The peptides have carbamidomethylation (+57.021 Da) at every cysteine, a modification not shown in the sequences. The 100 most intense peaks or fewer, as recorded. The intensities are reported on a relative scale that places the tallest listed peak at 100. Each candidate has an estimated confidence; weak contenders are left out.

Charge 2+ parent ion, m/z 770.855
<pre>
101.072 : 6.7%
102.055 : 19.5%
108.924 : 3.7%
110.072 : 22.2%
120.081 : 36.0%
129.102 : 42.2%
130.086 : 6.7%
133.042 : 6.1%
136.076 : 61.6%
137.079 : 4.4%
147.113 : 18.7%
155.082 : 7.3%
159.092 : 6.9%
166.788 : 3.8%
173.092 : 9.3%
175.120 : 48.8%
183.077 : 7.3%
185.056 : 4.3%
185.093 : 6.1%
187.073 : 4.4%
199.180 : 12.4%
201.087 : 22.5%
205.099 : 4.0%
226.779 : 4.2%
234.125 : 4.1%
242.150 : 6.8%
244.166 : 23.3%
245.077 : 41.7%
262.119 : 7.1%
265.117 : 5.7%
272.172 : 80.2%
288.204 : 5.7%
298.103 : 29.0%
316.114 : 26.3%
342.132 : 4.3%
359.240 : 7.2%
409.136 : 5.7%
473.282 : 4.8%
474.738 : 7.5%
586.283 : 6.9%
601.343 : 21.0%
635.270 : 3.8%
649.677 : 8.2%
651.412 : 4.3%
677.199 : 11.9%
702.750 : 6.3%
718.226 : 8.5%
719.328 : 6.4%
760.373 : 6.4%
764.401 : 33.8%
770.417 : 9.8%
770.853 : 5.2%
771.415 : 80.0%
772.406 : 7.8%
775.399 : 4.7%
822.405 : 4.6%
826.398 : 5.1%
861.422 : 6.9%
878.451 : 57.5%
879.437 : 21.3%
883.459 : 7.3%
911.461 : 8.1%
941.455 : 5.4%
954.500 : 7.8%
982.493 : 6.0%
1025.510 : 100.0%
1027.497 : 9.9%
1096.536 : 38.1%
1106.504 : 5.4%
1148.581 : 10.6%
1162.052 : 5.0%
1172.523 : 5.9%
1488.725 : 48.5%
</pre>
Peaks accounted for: y8 1025.510, Y immonium 136.076, y7 878.451, y1 175.120, DE internal 245.077, y9 1096.536, F immonium 120.081, y6 764.401, b3-H2O 298.103, b3 316.114, b2 201.087, y5 601.343, a1 102.055, a2 173.092, b2-H2O 183.077, y3 359.240, FN internal 262.119, y7-NH3 861.422, Q immonium 101.072, y2 288.204, precursor++ 770.853, y4 473.282, AD internal 187.073, Y immonium isotope 137.079, FN-CO internal 234.125
Likeliest peptide: EADEAFNYQNALR (99%)
From protein: BTB domain-containing protein (Tb09.160.0600, Q38FX9) | Location: 518-530 | Protein's organism: Trypanosoma brucei | Observed mass: 1539.695 Da

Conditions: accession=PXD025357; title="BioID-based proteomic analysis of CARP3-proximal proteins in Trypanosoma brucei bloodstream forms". Derived from Trypanosoma brucei. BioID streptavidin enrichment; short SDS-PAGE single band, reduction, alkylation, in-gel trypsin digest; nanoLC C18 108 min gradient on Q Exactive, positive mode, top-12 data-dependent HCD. The sample: material: cells; time: bloodstream form. Peptides were generated by digestion with trypsin. Mass spectrometer used: Q Exactive. Where isotope peaks gave a fragment's charge, it was converted to its singly charged m/z.